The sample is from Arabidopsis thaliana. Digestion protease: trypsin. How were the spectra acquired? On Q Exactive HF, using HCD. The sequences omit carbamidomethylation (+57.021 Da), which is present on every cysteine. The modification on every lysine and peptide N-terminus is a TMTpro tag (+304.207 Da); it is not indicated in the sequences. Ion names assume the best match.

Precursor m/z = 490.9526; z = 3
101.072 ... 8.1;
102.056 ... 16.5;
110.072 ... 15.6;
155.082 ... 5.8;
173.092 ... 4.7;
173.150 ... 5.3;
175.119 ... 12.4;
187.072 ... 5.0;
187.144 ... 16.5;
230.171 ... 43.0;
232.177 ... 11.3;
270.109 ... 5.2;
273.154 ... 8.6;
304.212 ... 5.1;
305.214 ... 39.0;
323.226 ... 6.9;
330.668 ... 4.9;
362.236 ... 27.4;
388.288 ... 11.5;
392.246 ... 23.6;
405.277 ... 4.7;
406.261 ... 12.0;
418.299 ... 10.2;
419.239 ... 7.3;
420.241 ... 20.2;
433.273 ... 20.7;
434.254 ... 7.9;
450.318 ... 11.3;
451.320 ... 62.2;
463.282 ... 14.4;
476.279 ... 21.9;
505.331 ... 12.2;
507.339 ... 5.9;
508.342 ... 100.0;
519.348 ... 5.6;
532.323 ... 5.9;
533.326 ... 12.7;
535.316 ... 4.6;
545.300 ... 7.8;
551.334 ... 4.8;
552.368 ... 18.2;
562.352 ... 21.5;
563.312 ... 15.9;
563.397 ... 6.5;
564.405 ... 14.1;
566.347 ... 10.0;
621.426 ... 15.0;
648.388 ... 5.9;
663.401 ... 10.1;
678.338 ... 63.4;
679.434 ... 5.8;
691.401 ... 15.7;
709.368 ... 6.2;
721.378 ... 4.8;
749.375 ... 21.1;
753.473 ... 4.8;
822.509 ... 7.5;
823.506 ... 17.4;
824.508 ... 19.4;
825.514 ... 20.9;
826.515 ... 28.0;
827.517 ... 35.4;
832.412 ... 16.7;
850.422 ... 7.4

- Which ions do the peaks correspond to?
  451.320 y1 +K, 508.342 y2 +G, 621.426 y3 +L, 362.236 b1 +G, 476.279 b2 +N, 563.312 b3 +S, 678.338 b4 +D, 749.375 b5 +A, 850.422 b6 +T, 545.300 b3-H2O, 832.412 b6-H2O, 535.316 a3, 721.378 a5, 305.214 tag ion

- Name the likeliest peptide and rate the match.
  1. GNSDATLGK 99%